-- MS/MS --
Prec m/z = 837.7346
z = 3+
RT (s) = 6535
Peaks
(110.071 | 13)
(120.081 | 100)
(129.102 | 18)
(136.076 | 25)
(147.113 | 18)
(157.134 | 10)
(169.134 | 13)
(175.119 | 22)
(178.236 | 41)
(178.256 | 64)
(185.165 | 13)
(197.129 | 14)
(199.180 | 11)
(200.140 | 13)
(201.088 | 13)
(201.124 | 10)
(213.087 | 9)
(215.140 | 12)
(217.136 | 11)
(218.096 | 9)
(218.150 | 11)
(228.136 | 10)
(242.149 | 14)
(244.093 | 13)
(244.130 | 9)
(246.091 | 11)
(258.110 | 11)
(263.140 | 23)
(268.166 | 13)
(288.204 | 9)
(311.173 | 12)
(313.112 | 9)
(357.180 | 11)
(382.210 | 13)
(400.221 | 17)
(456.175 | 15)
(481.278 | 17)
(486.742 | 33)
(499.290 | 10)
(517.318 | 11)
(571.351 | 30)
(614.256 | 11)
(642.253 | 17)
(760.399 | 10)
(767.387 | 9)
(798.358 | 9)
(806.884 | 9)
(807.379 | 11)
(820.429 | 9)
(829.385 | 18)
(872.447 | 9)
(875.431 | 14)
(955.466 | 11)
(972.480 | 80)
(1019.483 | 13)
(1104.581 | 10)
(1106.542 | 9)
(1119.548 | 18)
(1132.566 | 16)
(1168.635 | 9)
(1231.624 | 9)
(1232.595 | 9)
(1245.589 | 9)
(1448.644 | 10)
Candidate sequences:
- IGGTALVENSMDGFFPDNEWIAK 85%
- none of these 15%
PTMs: none; Formula: C113H167N27O36S; Calculated monoisotopic mass: 2510.1788 Da; Precursor error: +1.3 ppm; Explained intensity: 41%; Bonds covered: 10 of 22; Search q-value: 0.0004; Source protein: Copper amine oxidase-like protein (Moth_2343, Q2RG10); Location: 588-610; Neutral mass: 2510.182 Da; Residues whose order the peaks leave open: I1-G3, T4-A5, L6-G13, N18-E19, W20-I21
Peaks accounted for: 147.113 (y1 +K), 218.150 (y2 +A), 517.318 (y4 +WI), 760.399 (y6 +NE), 875.431 (y7 +D), 972.480 (y8 +P), 486.742 (y8 2+), 1119.548 (y9 +F), 228.136 (b3 +IGG), 400.221 (b5 +TA), 1245.589 (b13), 129.102 (y1-H2O), 201.124 (y2-NH3), 955.466 (y8-NH3), 311.173 (b4-H2O), 382.210 (b5-H2O), 200.140 (a3), 456.175 (internal PDNE), 642.253 (internal PDNEW), 120.081 (F immonium)

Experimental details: The sample was taken from Moorella thermoacetica ATCC 39073. Experimental condition: strain: ATCC 39073. Digestion of the proteins employed trypsin. Acquisition: HCD on Orbitrap Fusion Lumos.